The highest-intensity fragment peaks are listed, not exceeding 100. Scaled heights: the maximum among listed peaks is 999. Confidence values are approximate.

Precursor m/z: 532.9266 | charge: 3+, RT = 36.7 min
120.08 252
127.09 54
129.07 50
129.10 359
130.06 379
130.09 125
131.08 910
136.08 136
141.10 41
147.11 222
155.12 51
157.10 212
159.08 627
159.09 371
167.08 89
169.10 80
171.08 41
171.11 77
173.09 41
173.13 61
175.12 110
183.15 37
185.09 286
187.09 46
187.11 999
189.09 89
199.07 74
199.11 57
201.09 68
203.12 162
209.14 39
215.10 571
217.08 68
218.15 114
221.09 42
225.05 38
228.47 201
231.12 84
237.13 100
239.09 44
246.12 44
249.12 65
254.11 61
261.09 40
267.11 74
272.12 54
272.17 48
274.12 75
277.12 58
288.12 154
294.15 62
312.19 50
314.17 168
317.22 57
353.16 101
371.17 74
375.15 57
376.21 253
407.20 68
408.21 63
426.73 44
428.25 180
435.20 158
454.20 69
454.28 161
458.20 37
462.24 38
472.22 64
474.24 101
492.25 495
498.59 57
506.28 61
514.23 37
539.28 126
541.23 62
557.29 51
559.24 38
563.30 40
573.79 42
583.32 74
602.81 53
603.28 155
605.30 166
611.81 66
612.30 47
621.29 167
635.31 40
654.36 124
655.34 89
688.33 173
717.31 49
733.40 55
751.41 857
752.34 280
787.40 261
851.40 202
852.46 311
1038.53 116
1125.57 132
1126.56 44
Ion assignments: y1 at 147.11 | y2 at 218.15 | y3 at 317.22 | y4 at 454.28 | y5 at 583.32 | y6 at 654.36 | y7 at 751.41 | y7++ at 376.21 | y8 at 852.46 | y8++ at 426.73 | y9 at 1038.53 | y10 at 1125.57 | y10++ at 563.30 | y11++ at 611.81 | b2 at 159.08 | b3 at 288.12 | b4 at 375.15 | b6 at 559.24 | y1-H2O at 129.10 | y1-NH3 at 130.09 | y7-H2O at 733.40 | y11-H2O++ at 602.81 | b5-H2O at 454.20 | b6-H2O at 541.23 | a2 at 131.08 | internal-SPS-H2O at 254.11 | internal-SPS at 272.12 | internal-PSW-H2O at 353.16 | internal-PSW at 371.17 | internal-PAEH at 435.20 | internal-PAEHVA at 605.30 | immonium W at 159.09
Peptide: SAESPSWTPAEHVAK (99%)
Modifications: none
Matched intensity: 42%
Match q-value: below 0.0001
Protein: Origin recognition complex subunit 1 (ORC1, Q13415)
Protein positions: 196-210
Probable second peptide in the scan: DVVMEPTM[+15.9949]K (2+, m/z 533.25): b2 at 215.10 | y2 at 294.15 | b3 at 314.17 | y4 at 492.25 | y5 at 621.29 | y6 at 752.34 | y7 at 851.40

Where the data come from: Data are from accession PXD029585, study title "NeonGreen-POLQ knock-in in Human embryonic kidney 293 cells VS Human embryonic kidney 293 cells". The sample comes from Homo sapiens. Sample conditions: strain: HEK-293T; material: nuclear extract; extract: mNeonGreen-Trap immunoprecipitation. Proteins were proteolysed with trypsin. The instrument in this experiment was Orbitrap Exploris 480; ions were fragmented by HCD.